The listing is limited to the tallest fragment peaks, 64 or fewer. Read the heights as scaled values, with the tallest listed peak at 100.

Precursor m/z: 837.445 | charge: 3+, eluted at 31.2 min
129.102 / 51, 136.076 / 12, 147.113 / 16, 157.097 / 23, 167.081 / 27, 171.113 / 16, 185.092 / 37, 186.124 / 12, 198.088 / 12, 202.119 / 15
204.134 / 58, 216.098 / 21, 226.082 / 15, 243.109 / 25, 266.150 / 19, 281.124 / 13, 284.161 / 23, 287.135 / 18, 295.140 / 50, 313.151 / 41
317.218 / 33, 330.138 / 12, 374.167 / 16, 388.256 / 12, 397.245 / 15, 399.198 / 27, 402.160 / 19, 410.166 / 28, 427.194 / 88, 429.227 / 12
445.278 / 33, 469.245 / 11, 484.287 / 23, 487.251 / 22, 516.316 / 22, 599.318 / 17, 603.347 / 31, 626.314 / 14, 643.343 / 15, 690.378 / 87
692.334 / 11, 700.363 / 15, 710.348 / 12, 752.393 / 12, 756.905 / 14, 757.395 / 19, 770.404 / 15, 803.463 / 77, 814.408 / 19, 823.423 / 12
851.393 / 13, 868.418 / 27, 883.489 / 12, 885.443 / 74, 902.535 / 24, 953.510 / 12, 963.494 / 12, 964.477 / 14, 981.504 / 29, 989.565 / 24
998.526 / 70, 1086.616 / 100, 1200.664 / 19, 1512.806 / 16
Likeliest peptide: LGANKDTNAIPSQNPSVISSAGAIGK - 99%
Calculated mass: 2509.3136 Da | Bonds covered: 20 of 25 | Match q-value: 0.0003
Fragment assignments: 129.10 -> y1-H2O; 147.11 -> y1; 157.10 -> int(PS-CO); 167.08 -> int(PS-H2O); 171.11 -> b2; 185.09 -> int(PS); 186.12 -> y2-H2O; 198.09 -> int(TN-H2O); 204.13 -> y2; 216.10 -> int(TN); 243.11 -> int(QN); 266.15 -> int(PSV-H2O); 284.16 -> int(PSV); 287.14 -> int(TNA); 295.14 -> int(PSQ-H2O); 313.15 -> int(PSQ); 317.22 -> y3; 330.14 -> int(SQN); 388.26 -> y4; 397.25 -> int(PSVI); 399.20 -> b8-NH3++; 402.16 -> int(DTNA); 427.19 -> int(PSQN); 445.28 -> y5; 484.29 -> b5; 516.32 -> y6; 599.32 -> b6; 603.35 -> y7; 690.38 -> y8; 700.36 -> b7; 756.91 -> y16++; 803.46 -> y9; 814.41 -> b8; 868.42 -> b9-NH3; 885.44 -> b9; 902.54 -> y10; 981.50 -> b10-NH3; 989.57 -> y11; 998.53 -> b10; 1086.62 -> y12; 1200.66 -> y13; 1512.81 -> y16

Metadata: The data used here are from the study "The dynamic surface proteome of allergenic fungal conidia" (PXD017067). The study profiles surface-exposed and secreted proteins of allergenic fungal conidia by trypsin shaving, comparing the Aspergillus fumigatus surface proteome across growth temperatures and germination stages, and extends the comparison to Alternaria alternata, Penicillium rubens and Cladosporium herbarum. Experimental condition: organism: Alternaria alternata; material: resting conidia. Proteins were proteolysed with trypsin. Measured on Q Exactive.